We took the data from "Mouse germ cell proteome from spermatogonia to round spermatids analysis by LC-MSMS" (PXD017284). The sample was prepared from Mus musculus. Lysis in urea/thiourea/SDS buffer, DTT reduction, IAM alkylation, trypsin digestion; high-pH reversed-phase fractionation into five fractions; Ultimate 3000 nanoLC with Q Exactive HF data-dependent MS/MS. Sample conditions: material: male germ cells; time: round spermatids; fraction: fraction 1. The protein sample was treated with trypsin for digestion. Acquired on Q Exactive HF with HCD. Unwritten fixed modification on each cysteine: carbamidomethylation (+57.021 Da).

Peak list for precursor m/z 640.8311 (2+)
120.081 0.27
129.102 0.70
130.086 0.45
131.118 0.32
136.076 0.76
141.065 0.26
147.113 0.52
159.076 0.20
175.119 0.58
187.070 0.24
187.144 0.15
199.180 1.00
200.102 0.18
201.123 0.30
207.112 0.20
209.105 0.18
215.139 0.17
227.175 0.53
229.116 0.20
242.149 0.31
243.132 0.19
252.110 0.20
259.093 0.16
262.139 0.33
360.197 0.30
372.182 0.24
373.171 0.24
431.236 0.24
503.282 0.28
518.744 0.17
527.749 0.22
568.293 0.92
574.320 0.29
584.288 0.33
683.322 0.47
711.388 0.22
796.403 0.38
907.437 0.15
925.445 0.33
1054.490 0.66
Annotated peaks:
| m/z | ion |
|---|---|
| 175.119 | y_1 |
| 199.180 | a_2 |
| 201.123 | internal LD-CO |
| 215.139 | internal LE-CO |
| 227.175 | b_2 |
| 229.116 | internal LD |
| 243.132 | internal LE |
| 259.093 | internal EE |
| 360.197 | y_3 |
| 431.236 | y_4 |
| 518.744 | y_9-H2O++ |
| 527.749 | y_9++ |
| 568.293 | y_5 |
| 584.288 | y_10++ |
| 683.322 | y_6 |
| 796.403 | y_7 |
| 907.437 | y_8-H2O |
| 925.445 | y_8 |
| 1054.490 | y_9 |
Likeliest peptide: LLEELDHAANR
Confidence: almost certain
Close rivals: none
Modified residues: none | Precursor error: -3.4 ppm | Share of listed intensity explained: 53% | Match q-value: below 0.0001 | Organism: Mus musculus | Precursor neutral mass: 1279.648 Da